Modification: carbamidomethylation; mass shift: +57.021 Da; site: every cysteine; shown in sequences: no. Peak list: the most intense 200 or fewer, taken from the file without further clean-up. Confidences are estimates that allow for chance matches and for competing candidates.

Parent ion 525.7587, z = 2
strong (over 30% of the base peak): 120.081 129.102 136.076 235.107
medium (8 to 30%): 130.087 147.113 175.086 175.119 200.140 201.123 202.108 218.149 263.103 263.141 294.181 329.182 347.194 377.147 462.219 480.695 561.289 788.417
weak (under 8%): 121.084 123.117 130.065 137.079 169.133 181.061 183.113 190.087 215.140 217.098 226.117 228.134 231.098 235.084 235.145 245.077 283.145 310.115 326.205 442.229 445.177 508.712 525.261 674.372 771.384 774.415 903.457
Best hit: DFNIVDEAK
Assignment confidence: 99%
Could also be: none
Modifications: none
Chemical formula: C46H71N11O17
Monoisotopic mass: 1049.5029 Da
Precursor error: -0.1 ppm
Bond coverage: 7 of 8
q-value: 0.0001
Fragment annotation: imm. F at 120.081, imm. F isotope at 121.084, y1-H2O at 129.102, y1-NH3 at 130.087, y1 at 147.113, y2-H2O at 200.140, y2-NH3 at 201.123, y2 at 218.149, NI internal at 228.134, a2 at 235.107, DE internal at 245.077, b2 at 263.103, y3-H2O at 329.182, y3 at 347.194, b3 at 377.147, NIVD internal at 442.229, y4 at 462.219, y5 at 561.289, y6 at 674.372, y7-NH3 at 771.384, y7 at 788.417

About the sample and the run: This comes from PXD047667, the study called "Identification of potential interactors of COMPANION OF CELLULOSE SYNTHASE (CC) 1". Derived from Arabidopsis thaliana. The sample: material: seedlings; time: 10 days growth; medium: liquid half-strength Murashige and Skoog with 1% sucrose; extract: microsomal fraction, anti-GFP immunoprecipitation. The protein sample was treated with trypsin for digestion. Precursors were fragmented using HCD; instrument: Q Exactive HF.